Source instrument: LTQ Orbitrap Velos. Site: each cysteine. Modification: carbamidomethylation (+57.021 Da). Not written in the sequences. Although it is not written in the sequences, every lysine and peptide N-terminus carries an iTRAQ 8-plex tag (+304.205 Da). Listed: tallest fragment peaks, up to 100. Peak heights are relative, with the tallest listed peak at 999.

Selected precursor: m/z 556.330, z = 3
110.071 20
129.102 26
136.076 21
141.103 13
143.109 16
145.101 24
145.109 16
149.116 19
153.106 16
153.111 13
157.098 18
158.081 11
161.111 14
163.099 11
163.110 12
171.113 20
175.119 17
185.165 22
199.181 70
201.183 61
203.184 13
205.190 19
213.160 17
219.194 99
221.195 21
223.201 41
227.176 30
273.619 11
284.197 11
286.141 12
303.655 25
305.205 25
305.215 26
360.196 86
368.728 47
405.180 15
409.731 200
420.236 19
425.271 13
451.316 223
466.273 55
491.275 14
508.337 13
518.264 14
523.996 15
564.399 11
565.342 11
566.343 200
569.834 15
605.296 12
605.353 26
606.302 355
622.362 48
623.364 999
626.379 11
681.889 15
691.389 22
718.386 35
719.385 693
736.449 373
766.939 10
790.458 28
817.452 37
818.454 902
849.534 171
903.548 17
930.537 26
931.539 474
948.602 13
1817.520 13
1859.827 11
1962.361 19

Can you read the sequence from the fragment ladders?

With a charge of 3+, the precursor at m/z 556.330 amounts to 1665.968 Da as a neutral molecule.

Reading the y ions from the C-terminus, with water plus a proton (19.018) as the start:
y1 451.316: +432.298 = K(+304.21)
y2 566.343: +115.027 = D
y3 623.364: +57.021 = G
y4 736.449: +113.085 = L/I
y5 849.534: +113.085 = L/I
y6 948.602: +99.068 = V
Final y -> MH+: 718.37 = a gap of unknown composition

The b-ion series, read from the N-terminus, with a start of 1.007 (one proton):
b1 420.236: +419.229 = D with the terminal +304.21
b2 491.275: +71.039 = A
b3 606.302: +115.027 = D
b4 719.385: +113.083 = L/I
b5 818.454: +99.069 = V
b6 931.539: +113.085 = L/I

Assigned peptide DADIVLIGDK, theoretical mass 1665.976 Da. Telling L from I takes more than these masses.

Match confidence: confident, 99%
Annotated peaks: internal IG = 171.113 | internal IV-28 = 185.165 | internal LI-28 = 199.181 | internal IV = 213.160 | internal LI = 227.176 | internal LIG = 284.197 | internal IGD = 286.141 | whole tag = 305.215 | y(4)^2 = 368.728 | b(1) = 420.236 | y(5)^2 = 425.271 | y(1) = 451.316 | b(2) = 491.275 | y(2) = 566.343 | y(3)-18 = 605.353 | b(3) = 606.302 | y(3) = 623.364 | a(4) = 691.389 | b(4) = 719.385 | y(4) = 736.449 | a(5) = 790.458 | b(5) = 818.454 | y(5) = 849.534 | a(6) = 903.548 | b(6) = 931.539 | y(6) = 948.602